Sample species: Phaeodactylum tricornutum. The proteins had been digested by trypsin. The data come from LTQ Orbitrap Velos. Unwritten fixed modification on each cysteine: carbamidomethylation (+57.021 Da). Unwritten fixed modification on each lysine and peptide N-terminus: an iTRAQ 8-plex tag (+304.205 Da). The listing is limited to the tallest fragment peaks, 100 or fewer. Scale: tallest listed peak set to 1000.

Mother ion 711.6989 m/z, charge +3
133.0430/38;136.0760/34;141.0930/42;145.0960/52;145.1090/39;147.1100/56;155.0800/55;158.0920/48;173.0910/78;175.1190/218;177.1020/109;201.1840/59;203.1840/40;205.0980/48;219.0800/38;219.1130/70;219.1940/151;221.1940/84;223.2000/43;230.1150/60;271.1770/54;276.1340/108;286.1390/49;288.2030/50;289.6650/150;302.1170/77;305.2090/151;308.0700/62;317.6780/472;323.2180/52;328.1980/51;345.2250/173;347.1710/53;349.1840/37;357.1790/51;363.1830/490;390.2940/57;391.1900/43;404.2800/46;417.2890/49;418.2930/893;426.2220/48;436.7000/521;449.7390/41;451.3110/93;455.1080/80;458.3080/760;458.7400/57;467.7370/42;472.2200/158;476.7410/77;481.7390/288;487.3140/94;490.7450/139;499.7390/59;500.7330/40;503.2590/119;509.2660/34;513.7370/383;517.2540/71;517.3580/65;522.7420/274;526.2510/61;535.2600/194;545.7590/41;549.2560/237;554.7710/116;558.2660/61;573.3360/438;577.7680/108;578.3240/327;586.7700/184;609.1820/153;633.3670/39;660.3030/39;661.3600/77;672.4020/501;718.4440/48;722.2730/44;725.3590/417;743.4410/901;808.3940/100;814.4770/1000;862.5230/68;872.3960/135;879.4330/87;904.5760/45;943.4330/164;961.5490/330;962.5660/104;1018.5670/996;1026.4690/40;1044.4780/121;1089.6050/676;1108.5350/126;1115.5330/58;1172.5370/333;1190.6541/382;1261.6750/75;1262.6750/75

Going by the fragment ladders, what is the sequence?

For precursor m/z 711.6989 and charge 3+: neutral mass 2132.075 Da.

Here is the y series, read from the C-terminus and starting from water plus a proton (19.018):
y1 175.1190: +156.1012 = R
y2 288.2030: +113.0840 = L/I
y3 345.2250: +57.0220 = G
y4 458.3080: +113.0830 = L/I
y5 573.3360: +115.0280 = D
y6 672.4020: +99.0660 = V
y7 743.4410: +71.0390 = A
y8 814.4770: +71.0360 = A
y9 961.5490: +147.0720 = F
y10 1018.5670: +57.0180 = G
y11 1089.6050: +71.0380 = A
y12 1190.6541: +101.0491 = T
y13 1261.6750: +71.0209 = A
Last y ion to MH+: 871.41 = a gap that this step does not resolve

In the b series, reading runs from the N-terminus and begins at a proton (1.007):
b1 418.2930: +417.2857 = L/I with the terminal +304.21
b2 578.3240: +160.0310 = C(+57.02)
b3 725.3590: +147.0350 = M(+15.99)
b4 872.3960: +147.0370 = M(+15.99)
b5 943.4330: +71.0370 = A
b6 1044.4780: +101.0450 = T
b7 1115.5330: +71.0550 = A
b8 1172.5370: +57.0040 = G

This spectrum was matched to ICM(ox)M(ox)ATAGFAAVDLGLR, which has a computed mass of 2132.074 Da. Note that the steps do not separate L from I.

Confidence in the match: firm
What each peak is: 133.0430 is immonium C(cam), 145.0960 is internal AT-CO, 155.0800 is internal AT-H2O, 158.0920 is y1-NH3, 173.0910 is internal AT, 175.1190 is y1, 177.1020 is internal GF-CO, 205.0980 is internal GF, 219.0800 is internal M(ox)A, 219.1130 is internal FA, 230.1150 is internal TAG, 271.1770 is y2-NH3, 276.1340 is internal AGF, 286.1390 is internal AVD, 288.2030 is y2, 328.1980 is y3-NH3, 345.2250 is y3, 347.1710 is internal AGFA, 357.1790 is internal AAVD, 418.2930 is b1, 455.1080 is internal CM(ox)M(ox), 458.3080 is y4, 573.3360 is y5, 578.3240 is b2, 661.3600 is b3-CH4SO, 672.4020 is y6, 725.3590 is b3, 743.4410 is y7, 808.3940 is b4-CH4SO, 814.4770 is y8, 872.3960 is b4, 879.4330 is b5-CH4SO, 943.4330 is b5, 961.5490 is y9, 1018.5670 is y10, 1026.4690 is b6-H2O, 1044.4780 is b6, 1089.6050 is y11, 1108.5350 is b8-CH4SO, 1115.5330 is b7, 1172.5370 is b8, 1190.6541 is y12, 1261.6750 is y13, 1262.6750 is y13 13C